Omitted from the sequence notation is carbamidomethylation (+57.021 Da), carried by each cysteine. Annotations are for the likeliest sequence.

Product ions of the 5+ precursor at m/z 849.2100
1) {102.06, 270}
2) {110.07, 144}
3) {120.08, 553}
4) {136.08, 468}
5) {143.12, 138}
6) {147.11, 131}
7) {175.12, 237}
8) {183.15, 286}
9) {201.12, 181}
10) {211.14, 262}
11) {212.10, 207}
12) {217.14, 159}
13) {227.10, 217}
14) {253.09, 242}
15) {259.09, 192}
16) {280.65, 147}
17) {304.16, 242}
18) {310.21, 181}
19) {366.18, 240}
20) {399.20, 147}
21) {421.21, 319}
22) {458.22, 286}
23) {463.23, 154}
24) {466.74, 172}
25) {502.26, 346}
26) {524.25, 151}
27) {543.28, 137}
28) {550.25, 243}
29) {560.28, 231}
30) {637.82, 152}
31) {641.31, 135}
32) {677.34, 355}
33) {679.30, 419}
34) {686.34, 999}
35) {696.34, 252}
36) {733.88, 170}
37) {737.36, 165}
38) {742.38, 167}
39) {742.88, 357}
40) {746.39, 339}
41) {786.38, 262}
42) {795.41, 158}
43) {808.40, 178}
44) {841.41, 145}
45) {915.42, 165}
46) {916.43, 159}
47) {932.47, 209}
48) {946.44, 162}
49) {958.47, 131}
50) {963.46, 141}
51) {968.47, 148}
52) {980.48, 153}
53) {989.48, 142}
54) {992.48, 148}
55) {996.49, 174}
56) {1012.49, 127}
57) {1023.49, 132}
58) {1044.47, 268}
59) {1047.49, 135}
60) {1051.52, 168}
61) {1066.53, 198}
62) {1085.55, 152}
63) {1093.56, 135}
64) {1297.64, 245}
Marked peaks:
  686.34 y12^2
  136.08 imm Y
  679.30 int. PPPEEE
  742.88 y13^2
  677.34 y12-H2O^2
  502.26 y4
  421.21 int. PPPE
  458.22 y8-NH3^2
  102.06 imm E
  696.34 y6
  550.25 int. PPPEE
  304.16 y2
  366.18 int. LDH
  175.12 y1
  932.47 y8
  310.21 int. PLV
  466.74 y8^2
  733.88 y13-H2O^2
  1051.52 y18-H2O^2
  795.41 y7
  637.82 y11^2
  524.25 y9^2
  841.41 b15-H2O^2
  110.07 imm H
  1047.49 y9
Sequence: HLPPPEEEPLVLMCGPPPMIQYACLPNLDHVGHPTER at M+1
Probability: 50%
Close rivals: HLPPPEEEPLVLMCGPPPMIQ[Deamidated]YACLPNLDHVGHPTER [35%]
Source protein: NADH-cytochrome b5 reductase 3 (CYB5R3, P00387)
Species: Homo sapiens
Precursor neutral mass: 4241.014 Da (M+1 peak)

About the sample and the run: The sample is from Homo sapiens. Sample conditions: material: prostate tissue, formalin-fixed paraffin-embedded; method: Super-SILAC spike-in standard, SAX fractionation, Q Exactive; extract: whole cell protein extract, FASP digest. Peptide fragmentation: HCD.